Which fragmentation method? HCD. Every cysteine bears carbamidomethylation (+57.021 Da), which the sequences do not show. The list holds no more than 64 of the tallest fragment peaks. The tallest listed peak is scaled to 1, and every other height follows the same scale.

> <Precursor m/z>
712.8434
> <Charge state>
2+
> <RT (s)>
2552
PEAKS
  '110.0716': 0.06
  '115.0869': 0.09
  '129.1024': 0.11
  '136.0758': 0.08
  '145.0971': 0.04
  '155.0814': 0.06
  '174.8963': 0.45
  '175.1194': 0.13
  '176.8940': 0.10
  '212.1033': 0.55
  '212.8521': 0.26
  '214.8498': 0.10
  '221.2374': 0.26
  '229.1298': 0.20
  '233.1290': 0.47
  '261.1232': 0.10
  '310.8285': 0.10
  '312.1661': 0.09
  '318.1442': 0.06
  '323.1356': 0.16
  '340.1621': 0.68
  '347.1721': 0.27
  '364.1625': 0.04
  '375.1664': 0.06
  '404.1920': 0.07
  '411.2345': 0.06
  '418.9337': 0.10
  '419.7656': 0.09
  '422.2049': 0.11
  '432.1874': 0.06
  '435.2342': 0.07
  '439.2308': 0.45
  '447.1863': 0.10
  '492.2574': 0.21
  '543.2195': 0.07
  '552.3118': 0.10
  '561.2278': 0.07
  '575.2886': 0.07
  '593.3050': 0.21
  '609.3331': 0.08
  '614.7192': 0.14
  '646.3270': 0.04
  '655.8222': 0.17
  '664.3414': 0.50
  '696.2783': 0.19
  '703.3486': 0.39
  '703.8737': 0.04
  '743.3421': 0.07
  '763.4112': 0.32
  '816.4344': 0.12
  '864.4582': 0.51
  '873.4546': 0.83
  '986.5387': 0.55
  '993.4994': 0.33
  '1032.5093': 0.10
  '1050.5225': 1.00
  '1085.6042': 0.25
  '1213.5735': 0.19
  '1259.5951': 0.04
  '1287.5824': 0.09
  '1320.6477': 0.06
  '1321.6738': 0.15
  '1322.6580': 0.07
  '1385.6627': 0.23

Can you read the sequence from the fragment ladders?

Precursor m/z 712.8434 at 2+ works out to 1423.672 Da neutral mass.

y ions, from the C-terminus, starting at water plus a proton (19.018):
y1 175.1194: +156.1016 = R
y3 435.2342: +260.1148 = a gap (could be L/I + M(+15.99), or P + Y, in either order)
y4 492.2574: +57.0232 = G
y5 593.3050: +101.0476 = T
y6 664.3414: +71.0364 = A
y7 763.4112: +99.0698 = V
y8 864.4582: +101.0470 = T
y9 993.4994: +129.0412 = E
y10 1050.5225: +57.0231 = G
Beyond the last y ion, up to the whole peptide (MH+): 374.16 = a gap that this step does not resolve

b ladder from the N-terminus, baseline proton = 1.007:
b ion 212.1033: +211.0960 = a gap (could be N + P, in either order)
b ion 375.1664: +163.0631 = Y
b ion 432.1874: +57.0210 = G
b ion 561.2278: +129.0404 = E

Result: {211.0960}YGETVATG{260.1148}R, incomplete where a mass is shown.

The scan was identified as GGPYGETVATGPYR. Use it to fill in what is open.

GGP accounts for the 211.0960 gap (calc. 211.096).
PY accounts for the 260.1148 gap (calc. 260.116).
Calculated mass 1423.673 Da; observed 1423.672 Da.

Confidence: almost certain, 99%
Identified fragments: {"y10": 1050.5225, "b3": 212.1033, "y8": 864.4582, "y6": 664.3414, "y9": 993.4994, "y7": 763.4112, "a4": 347.1721, "y4": 492.2574, "y5": 593.3050, "y12 2+": 655.8222, "y1": 175.1194, "y10-H2O": 1032.5093, "internal PYGE": 447.1863, "Imm-Y": 136.0758, "y5-H2O": 575.2886, "b8-H2O": 743.3421, "b6": 561.2278, "a5": 404.1920, "y3": 435.2342, "b6-H2O": 543.2195, "b5": 432.1874, "internal GPY": 318.1442, "b4": 375.1664, "y6-H2O": 646.3270}